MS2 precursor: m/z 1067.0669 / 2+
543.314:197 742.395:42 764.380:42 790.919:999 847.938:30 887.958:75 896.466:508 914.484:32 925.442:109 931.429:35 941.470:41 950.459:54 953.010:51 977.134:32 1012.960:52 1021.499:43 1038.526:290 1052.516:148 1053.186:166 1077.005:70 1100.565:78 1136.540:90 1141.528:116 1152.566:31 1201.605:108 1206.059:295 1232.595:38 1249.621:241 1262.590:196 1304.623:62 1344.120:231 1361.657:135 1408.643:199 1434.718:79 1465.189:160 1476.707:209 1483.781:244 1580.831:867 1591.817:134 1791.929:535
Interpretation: DLLPNPPK[Carbamidomethyl]TWEEIPALDK (medium, 75%)
Neutral mass: 2132.119 Da
Annotation:
- y5, 543.314
- y12++, 742.395
- y13++, 790.919
- y14++, 847.938
- y15-NH3++, 887.958
- y15++, 896.466
- y8, 914.484
- y16++, 953.010
- y9, 1100.565
- y10, 1201.605
- y12, 1483.781
- y13, 1580.831
- y15, 1791.929

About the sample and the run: The sample originates from Solanum tuberosum. Sample details: material: recombinant protein (GST-StBPA) in vitro kinase reaction; treatment: MBP-StBAK1 kinase domain. Cleaved with trypsin. The instrument used was Q Exactive.